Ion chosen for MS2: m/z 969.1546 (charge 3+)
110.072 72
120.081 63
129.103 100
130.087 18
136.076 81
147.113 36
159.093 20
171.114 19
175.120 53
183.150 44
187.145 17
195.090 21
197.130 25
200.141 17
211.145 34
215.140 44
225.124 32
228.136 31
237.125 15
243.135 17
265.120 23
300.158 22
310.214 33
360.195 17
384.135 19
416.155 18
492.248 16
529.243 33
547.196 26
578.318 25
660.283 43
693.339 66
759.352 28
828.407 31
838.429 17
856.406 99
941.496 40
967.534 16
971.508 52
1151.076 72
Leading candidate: YTINLPTDVSEIRPGQDVTITTDNDK, toss-up, 60%
Neutral mass: 2904.442 Da
Assignments:
110.072 72 ?
120.081 63 ?
129.103 100 y1-H2O
130.087 18 y1-NH3
136.076 81 Imm-Y
147.113 36 y1
159.093 20 ?
171.114 19 ?
175.120 53 ?
183.150 44 ?
187.145 17 ?
195.090 21 ?
197.130 25 ?
200.141 17 ?
211.145 34 ?
215.140 44 ?
225.124 32 ?
228.136 31 ?
237.125 15 a2
243.135 17 ?
265.120 23 b2
300.158 22 ?
310.214 33 ?
360.195 17 b3-H2O
384.135 19 ?
416.155 18 ?
492.248 16 b4
529.243 33 ?
547.196 26 ?
578.318 25 ?
660.283 43 ?
693.339 66 y13-H2O(2+)
759.352 28 ?
828.407 31 y15-NH3(2+)
838.429 17 ?
856.406 99 ?
941.496 40 ?
967.534 16 ?
971.508 52 ?
1151.076 72 y21(2+)

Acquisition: Proteins were proteolysed with trypsin. Fragment ions were generated by HCD.